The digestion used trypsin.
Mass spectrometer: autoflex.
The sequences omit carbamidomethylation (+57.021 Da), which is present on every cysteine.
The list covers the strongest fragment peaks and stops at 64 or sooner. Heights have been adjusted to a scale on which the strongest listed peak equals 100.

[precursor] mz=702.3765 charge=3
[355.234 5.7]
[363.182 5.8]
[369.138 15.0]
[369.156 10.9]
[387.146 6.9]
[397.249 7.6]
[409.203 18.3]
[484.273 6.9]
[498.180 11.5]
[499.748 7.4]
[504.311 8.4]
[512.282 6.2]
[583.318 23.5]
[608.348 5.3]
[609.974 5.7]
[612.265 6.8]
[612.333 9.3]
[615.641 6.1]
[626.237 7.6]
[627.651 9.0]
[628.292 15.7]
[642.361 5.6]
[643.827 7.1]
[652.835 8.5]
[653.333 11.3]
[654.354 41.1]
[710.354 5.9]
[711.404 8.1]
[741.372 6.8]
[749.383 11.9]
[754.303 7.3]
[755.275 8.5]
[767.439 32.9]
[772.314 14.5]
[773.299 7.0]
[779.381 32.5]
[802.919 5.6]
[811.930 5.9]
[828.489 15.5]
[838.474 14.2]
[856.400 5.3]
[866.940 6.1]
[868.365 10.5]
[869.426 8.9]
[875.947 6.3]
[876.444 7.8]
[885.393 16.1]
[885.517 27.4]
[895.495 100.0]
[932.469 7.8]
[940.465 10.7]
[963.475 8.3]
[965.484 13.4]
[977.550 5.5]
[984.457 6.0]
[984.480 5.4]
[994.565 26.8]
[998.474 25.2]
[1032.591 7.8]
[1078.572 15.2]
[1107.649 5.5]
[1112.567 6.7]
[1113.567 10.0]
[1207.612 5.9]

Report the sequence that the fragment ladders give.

Given a precursor m/z of 702.3765 and a charge of 3+, the neutral mass equals 2104.108 Da.

Here is the y series, read from the C-terminus and starting from water plus a proton (19.018):
y? 397.249: +378.231 = a gap of unknown composition
y? 512.282: +115.033 = D
y? 583.318: +71.036 = A
y? 654.354: +71.036 = A
y? 767.439: +113.085 = L/I
y? 838.474: +71.035 = A
y? 895.495: +57.021 = G
y? 994.565: +99.070 = V
y? 1107.649: +113.084 = L/I
Subtracting the last y ion from MH+: 997.47 = a gap of unknown composition

b series | from N-terminus | start H+ (1.007):
b? 355.234: +354.227 = a gap of unknown composition
b? 484.273: +129.039 = E
b? 612.333: +128.060 = Q
b? 741.372: +129.039 = E
b? 869.426: +128.054 = Q
b? 998.474: +129.048 = E

Sequence with mass gaps: [gap 354.227]EQEQELVGALAAD[gap 378.231]. L stands for leucine or isoleucine, which have the same mass.

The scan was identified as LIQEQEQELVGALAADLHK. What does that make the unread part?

Gap 354.227 -> LIQ (354.227)
Gap 378.231 -> LHK (378.238)
Whole peptide: calculated 2104.116 Da, measured 2104.108.

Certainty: high
Fragment annotation: y3 at 397.249, y4 at 512.282, y5 at 583.318, y6 at 654.354, y7 at 767.439, y8 at 838.474, y9 at 895.495, y10 at 994.565, y11 at 1107.649, y16++ at 875.947, b3 at 355.234, b4 at 484.273, b5 at 612.333, b6 at 741.372, b7 at 869.426, b8 at 998.474, y10-NH3 at 977.550, y15-NH3++ at 802.919, y16-H2O++ at 866.940, int. EQE-H2O at 369.138, int. EQE at 387.146, y16++ iso1 at 876.444